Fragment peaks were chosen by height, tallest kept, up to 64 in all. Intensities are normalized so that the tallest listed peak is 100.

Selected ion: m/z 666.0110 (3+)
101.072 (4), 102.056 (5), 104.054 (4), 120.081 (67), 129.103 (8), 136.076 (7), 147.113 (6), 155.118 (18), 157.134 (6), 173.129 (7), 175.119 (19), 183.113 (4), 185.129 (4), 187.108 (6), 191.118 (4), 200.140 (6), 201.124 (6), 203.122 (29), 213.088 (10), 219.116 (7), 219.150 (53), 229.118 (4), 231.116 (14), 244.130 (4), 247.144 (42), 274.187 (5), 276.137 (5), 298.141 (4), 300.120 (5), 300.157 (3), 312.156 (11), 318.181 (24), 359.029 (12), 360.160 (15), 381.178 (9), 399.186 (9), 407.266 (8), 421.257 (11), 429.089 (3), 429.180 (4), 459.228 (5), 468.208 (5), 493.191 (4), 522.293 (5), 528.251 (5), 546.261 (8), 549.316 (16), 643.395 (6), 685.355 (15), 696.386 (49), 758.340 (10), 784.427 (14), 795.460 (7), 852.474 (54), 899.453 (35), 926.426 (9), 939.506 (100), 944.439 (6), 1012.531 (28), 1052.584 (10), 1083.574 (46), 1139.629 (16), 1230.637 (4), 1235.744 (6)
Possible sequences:
* VMEVSPDVSISGVFQFVR - 99%
Modified residues: none; Theoretical neutral mass: 1995.0135 Da; Error: -1.2 ppm; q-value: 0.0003; Protein: tRNA ligase phosphodiesterase domain-containing protein (Tb08.26A17.20, Q57XG4); Location: 830-847; Species: Trypanosoma brucei; Order not fixed by the main ion series: V1-M2, P6-D7
Annotation: 175.119 = y1 | 274.187 = y2 | 421.257 = y3 | 549.316 = y4 | 696.386 = y5 | 795.460 = y6 | 852.474 = y7 | 939.506 = y8 | 1052.584 = y9 | 1139.629 = y10 | 231.116 = b2 | 360.160 = b3 | 459.228 = b4 | 546.261 = b5 | 758.340 = b7 | 944.439 = b9 | 528.251 = b5-H2O | 926.426 = b9-H2O | 203.122 = a2 | 173.129 = int(SI-CO) | 183.113 = int(SI-H2O) | 187.108 = int(VS) | 201.124 = int(SI) | 213.088 = int(PD) | 219.150 = int(VF-CO) | 229.118 = int(EV) | 244.130 = int(SGV) | 247.144 = int(VF) | 276.137 = int(FQ) | 300.120 = int(SPD) | 312.156 = int(PDV) | 399.186 = int(VSPD) | 101.072 = imm(Q) | 102.056 = imm(E) | 104.054 = imm(M) | 120.081 = imm(F)

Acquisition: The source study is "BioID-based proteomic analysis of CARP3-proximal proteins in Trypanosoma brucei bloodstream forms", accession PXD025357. Sample species: Trypanosoma brucei. The digestion used trypsin. Instrument: Q Exactive. Fragments with a clear isotope pattern were recalculated as singly charged ions.